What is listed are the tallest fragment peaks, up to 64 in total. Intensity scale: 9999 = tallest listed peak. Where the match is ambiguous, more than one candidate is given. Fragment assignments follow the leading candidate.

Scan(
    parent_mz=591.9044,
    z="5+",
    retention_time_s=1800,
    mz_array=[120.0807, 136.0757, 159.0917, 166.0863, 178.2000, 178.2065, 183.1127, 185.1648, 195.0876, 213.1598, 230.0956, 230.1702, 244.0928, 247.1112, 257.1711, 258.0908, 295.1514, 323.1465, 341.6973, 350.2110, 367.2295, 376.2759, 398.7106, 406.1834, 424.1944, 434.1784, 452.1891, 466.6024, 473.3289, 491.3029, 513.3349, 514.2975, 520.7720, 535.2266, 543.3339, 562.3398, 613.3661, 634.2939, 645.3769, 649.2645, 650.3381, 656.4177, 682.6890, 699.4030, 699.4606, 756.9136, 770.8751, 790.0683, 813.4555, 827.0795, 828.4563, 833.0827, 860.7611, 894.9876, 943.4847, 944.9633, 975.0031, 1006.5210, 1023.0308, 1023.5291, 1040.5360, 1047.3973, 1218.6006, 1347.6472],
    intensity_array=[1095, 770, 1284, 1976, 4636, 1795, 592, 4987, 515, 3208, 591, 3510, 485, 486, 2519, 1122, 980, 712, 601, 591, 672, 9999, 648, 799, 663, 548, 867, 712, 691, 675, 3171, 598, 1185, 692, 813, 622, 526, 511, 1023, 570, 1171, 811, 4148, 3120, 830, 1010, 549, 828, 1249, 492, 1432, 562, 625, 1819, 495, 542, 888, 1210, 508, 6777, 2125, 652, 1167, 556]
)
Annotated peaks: 376.2759 y(1); 513.3349 y(2); 257.1711 y(2)^2; 350.2110 y(3)^2; 828.4563 y(4); 943.4847 y(5); 1040.5360 y(6); 520.7720 y(6)^2; 466.6024 y(7)^3; 756.9136 y(8)^2; 813.4555 y(9)^2; 894.9876 y(10)^2; 975.0031 y(11)^2; 650.3381 y(11)^3; 1023.5291 y(12)^2; 682.6890 y(12)^3; 790.0683 y(16)^3; 833.0827 y(17)^3; 213.1598 b(2); 341.6973 y(3)-NH3^2; 185.1648 a(2); 195.0876 internal GH; 230.0956 internal PC[+57.0215]-CO; 247.1112 internal VM[+15.9949]; 258.0908 internal PC[+57.0215]; 323.1465 internal GAGH; 649.2645 internal PC[+57.0215]YLD; 1006.5210 internal PC[+57.0215]YLDK[+229.1629]; 136.0757 imm Y; 159.0917 imm W; 230.1702 tag ion
Best candidate: VLVM[+15.9949]EGAGHPC[+57.0215]YLDK[+229.1629]PDEWHK[+229.1629]
Conf.: 0.95
Mods: oxidation on M4, carbamidomethylation on C11, a TMT 6/10/11-plex tag on K15 and a TMT 6/10/11-plex tag on K21 | Molecular formula: C127[13C]8H205N31[15N]2O37S2 | Share of listed intensity explained: 65% | Bonds covered: 15 of 20 | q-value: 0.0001 | Source protein: Putative protein-lysine deacylase ABHD14B (Abhd14b, Q8VCR7) | Residues: 180-200 | Protein's organism: Mus musculus | Neutral mass: 2954.486 Da | Residues whose order the peaks leave open: V1-L2, V3-M4, G6-H9

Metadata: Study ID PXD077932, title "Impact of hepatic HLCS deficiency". Source species: Mus musculus. Conditions of this sample: run type: fraction series; material: liver; genotype: Hlcs floxed; time: 24 h fasted; tmt mix: eGFP-injected control and iCre-injected Hlcs liver knockout; fraction: 1. Peptides were generated by digestion with trypsin. Data were collected with HCD fragmentation on Orbitrap Fusion Lumos.